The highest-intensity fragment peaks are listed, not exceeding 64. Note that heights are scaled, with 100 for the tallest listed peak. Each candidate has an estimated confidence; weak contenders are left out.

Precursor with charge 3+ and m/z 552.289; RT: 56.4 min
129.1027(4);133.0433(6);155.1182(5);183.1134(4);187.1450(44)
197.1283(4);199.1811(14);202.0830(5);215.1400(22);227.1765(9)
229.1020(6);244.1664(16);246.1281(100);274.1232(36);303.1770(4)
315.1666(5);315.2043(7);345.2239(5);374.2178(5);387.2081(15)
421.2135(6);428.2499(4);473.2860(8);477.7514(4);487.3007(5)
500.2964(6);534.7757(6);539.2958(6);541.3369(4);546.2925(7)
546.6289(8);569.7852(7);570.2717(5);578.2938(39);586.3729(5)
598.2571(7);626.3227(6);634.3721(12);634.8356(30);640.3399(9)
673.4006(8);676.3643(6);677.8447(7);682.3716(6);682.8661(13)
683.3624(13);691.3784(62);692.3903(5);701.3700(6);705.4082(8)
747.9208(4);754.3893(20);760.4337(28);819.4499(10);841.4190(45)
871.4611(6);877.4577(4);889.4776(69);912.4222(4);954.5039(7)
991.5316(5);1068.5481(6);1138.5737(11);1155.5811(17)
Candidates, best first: {"C(+57.02)ILLSNLSNTSHAPK": "90%"}
Calculated monoisotopic mass: 1653.8508 Da
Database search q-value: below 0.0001
Neutral mass: 1653.845 Da
Residues the ladder does not order: S11-H12, P14-K15
Fragment ions:
129.1027 → y1-18
133.0433 → a1
199.1811 → int(IL-28)
202.0830 → int(SN)
227.1765 → int(IL)
244.1664 → y2
246.1281 → a2
274.1232 → b2
315.1666 → int(LSN)
315.2043 → y3
387.2081 → b3
421.2135 → y8^2
428.2499 → int(LLSN)
477.7514 → y9^2
500.2964 → b4
534.7757 → y10^2
539.2958 → y5
546.2925 → precursor-18^3
546.6289 → precursor-18^3 isotope
569.7852 → y11-17^2
578.2938 → y11^2
626.3227 → y12-17^2
634.8356 → y12^2
640.3399 → y6
682.3716 → y13-18^2
682.8661 → y13-17^2
683.3624 → b6-18
691.3784 → y13^2
701.3700 → b6
747.9208 → y14^2
754.3893 → y7
841.4190 → y8
954.5039 → y9
1068.5481 → y10
1155.5811 → y11
Probably co-isolated: LTANAFLAQR [z=2] - b2 215.1400, y2 303.1770, y3 374.2178, y4 487.3007, y5 634.3721, y6 705.4082, y7 819.4499, y9 991.5316

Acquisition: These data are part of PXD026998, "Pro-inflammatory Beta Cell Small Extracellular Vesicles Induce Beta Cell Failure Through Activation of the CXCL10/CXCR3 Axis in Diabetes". Sample: Mus musculus. Conditions of this sample: strain: MIN6; material: small extracellular vesicles from beta cells; treatment: pro-inflammatory cytokines. Proteins were proteolysed with trypsin. Note that the data were acquired on Orbitrap Fusion Lumos with HCD fragmentation.